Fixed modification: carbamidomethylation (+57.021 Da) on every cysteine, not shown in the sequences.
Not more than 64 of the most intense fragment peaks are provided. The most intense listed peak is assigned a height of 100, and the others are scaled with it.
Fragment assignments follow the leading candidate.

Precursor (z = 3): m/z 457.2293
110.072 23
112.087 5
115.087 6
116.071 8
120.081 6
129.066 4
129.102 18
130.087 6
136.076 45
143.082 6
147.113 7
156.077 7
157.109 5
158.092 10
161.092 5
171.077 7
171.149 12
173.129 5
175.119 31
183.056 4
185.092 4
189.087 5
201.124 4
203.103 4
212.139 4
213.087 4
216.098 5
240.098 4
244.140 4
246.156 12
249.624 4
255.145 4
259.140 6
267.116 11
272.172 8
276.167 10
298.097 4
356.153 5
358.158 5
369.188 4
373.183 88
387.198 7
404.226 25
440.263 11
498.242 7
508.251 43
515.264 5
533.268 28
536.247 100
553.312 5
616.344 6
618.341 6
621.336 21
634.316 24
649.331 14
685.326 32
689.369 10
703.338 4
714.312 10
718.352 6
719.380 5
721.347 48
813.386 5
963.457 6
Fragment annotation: 175.119 y1+ +R | 276.167 y2+ +T | 404.226 y3+ +Q | 533.268 y4+ +E | 634.316 y5+ +T | 721.347 y6+ +S | 244.140 b2+ +RS | 373.183 b3+ +E | 536.247 b4+ +Y | 649.331 b5+ +I | 157.109 y1-H2O+ | 158.092 y1-NH3+ | 259.140 y2-NH3+ | 387.198 y3-NH3+ | 703.338 y6-H2O+ | 356.153 b3-NH3+ | 718.352 b6-H2O+ | 508.251 a4+ | 621.336 a5+ | 161.092 ST-CO internal | 171.077 ST-H2O internal | 173.129 IS-CO internal | 189.087 ST internal | 201.124 IS internal | 112.087 imm. R-NH3 | 136.076 imm. Y
ID: RSEYISTEQTR (confidence 0.99)
Modified residues: none
Precursor mass error: +2.0 ppm
Bond coverage: 9 of 10
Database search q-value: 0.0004
Measured neutral mass: 1368.666 Da

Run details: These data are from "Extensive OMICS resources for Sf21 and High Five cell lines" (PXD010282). The study's record names Spodoptera frugiperda and Trichoplusia ni. The sample: strain: Sf21; material: cells; extract: tryptic peptides, high pH reversed-phase prefractionated; method: MaxQuant Andromeda peak list, HCD FTMS. Enzyme used for proteolysis: trypsin. Fragments with a clear isotope pattern were recalculated as singly charged ions.